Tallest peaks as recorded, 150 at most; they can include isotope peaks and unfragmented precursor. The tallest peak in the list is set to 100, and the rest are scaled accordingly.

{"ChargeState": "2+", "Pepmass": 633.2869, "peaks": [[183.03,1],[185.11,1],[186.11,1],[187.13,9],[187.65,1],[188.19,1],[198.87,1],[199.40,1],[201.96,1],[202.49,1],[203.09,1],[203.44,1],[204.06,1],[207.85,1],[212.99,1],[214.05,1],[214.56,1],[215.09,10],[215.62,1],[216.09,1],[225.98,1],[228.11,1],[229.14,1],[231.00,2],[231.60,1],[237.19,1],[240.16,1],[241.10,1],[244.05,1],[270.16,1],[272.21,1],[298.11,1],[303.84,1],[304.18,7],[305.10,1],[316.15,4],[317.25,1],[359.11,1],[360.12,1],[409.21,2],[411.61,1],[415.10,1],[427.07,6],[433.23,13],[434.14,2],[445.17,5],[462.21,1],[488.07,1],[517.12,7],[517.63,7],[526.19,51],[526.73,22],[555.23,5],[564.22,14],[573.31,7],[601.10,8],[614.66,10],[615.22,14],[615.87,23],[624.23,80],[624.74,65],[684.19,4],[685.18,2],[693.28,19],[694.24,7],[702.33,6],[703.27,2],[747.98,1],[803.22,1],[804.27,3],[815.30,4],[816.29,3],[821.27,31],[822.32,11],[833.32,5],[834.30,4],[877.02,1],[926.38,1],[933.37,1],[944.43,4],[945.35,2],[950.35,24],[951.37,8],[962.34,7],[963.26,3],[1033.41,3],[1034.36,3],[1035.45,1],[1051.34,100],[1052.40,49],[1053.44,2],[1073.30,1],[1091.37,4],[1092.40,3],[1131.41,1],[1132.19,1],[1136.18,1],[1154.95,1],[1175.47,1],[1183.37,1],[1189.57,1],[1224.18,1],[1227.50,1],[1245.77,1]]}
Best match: TLTEQEMEER (prob. 0.99)
PTMs: none | Error: -1.0 ppm | Explained intensity: 72% | Bond coverage: 8 of 9 | Protein: Transcription initiation factor IIE subunit alpha (TFA1, P36100) | Organism: Saccharomyces cerevisiae | Measured neutral mass: 1264.559 Da | Stretches of unproven order: T1-L2
Interpreted peaks: {"1051.34": "y8", "624.23": "prec-18^2", "526.19": "y8^2", "1052.40": "y8 13C", "821.27": "y6", "950.35": "y7", "693.28": "y5", "564.22": "y4", "433.23": "y3", "822.32": "y6 13C", "215.09": "b2", "187.13": "a2", "951.37": "y7 13C", "573.31": "b5", "304.18": "y2", "694.24": "y5 13C", "962.34": "b8", "702.33": "b6", "427.07": "b4-18", "833.32": "b7", "445.17": "b4", "555.23": "b5-18", "684.19": "b6-18", "316.15": "b3", "944.43": "b8-18", "1091.37": "b9", "815.30": "b7-18", "834.30": "b7 13C", "804.27": "y6-17", "1033.41": "y8-18", "1092.40": "b9 13C", "963.26": "b8 13C", "434.14": "y3 13C", "703.27": "b6 13C"}

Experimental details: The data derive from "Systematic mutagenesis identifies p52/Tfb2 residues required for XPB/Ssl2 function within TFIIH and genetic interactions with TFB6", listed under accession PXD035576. The sample is from Saccharomyces cerevisiae. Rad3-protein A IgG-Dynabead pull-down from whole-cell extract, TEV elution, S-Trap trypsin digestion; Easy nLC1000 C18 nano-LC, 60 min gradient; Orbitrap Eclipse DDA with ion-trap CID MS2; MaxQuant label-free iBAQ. Conditions of this sample: material: Rad3-protein A immunoprecipitate (TFIIH) from whole-cell extract; medium: CSM minus leucine; extract: IgG pull-down, TEV elution, trypsin digest. Peptides were generated by digestion with trypsin. The mass spectrometer used for acquisition was Orbitrap Eclipse. Low-resolution MS/MS; allow 0.5 m/z on fragment masses.